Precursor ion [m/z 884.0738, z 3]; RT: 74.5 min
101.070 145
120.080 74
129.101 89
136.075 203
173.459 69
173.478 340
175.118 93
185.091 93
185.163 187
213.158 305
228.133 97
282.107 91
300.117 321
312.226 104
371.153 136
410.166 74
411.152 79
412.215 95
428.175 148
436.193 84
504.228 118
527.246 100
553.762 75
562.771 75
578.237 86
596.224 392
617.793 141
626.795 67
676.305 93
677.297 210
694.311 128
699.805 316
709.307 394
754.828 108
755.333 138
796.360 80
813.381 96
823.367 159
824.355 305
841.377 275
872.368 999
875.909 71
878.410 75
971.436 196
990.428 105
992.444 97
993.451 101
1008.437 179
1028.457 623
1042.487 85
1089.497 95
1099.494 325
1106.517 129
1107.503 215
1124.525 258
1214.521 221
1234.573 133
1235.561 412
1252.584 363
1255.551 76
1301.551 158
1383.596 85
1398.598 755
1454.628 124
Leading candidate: QGEELHFPSVQPSDAGVYIC[+57.0215]TC[+57.0215]R [very high, 99%]
Chemical formula: C113H172N32O38S2
Precursor mass error: +1.7 ppm
Matched intensity: 78%
Measured neutral mass: 2649.200 Da
Fragment assignments: {"y1": 175.118, "y3": 436.193, "y4": 596.224, "y5": 709.307, "y6": 872.368, "y7": 971.436, "y8": 1028.457, "y9": 1099.494, "y10": 1214.521, "y11": 1301.551, "y12": 1398.598, "y12(2+)": 699.805, "b6": 694.311, "b7": 841.377, "b10": 1124.525, "b10(2+)": 562.771, "b11": 1252.584, "b11(2+)": 626.795, "y6-NH3(2+)": 428.175, "y13-H2O(2+)": 754.828, "b6-H2O": 676.305, "b7-H2O": 823.367, "b7-NH3": 824.355, "b9-NH3": 1008.437, "b9-H2O(2+)": 504.228, "b10-H2O": 1106.517, "b10-NH3": 1107.503, "b10-H2O(2+)": 553.762, "b11-H2O": 1234.573, "b11-NH3": 1235.561, "b11-H2O(2+)": 617.793, "a1": 101.070, "a7": 813.381, "PS internal": 185.091, "VQ internal": 228.133, "PSD-H2O internal": 282.107, "PSD internal": 300.117, "PSDA internal": 371.153, "PSVQ internal": 412.215, "imm F": 120.080, "imm Y": 136.075, "y13-H2O(2+) 13C": 755.333}

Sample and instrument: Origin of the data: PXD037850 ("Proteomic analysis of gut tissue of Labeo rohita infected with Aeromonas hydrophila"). Species of origin: Labeo rohita. Sample conditions: material: intestine tissue; treatment: vehicle (PBS injection); time: 48 hours post infection. Proteins were proteolysed with trypsin. Measured on Orbitrap Fusion (HCD).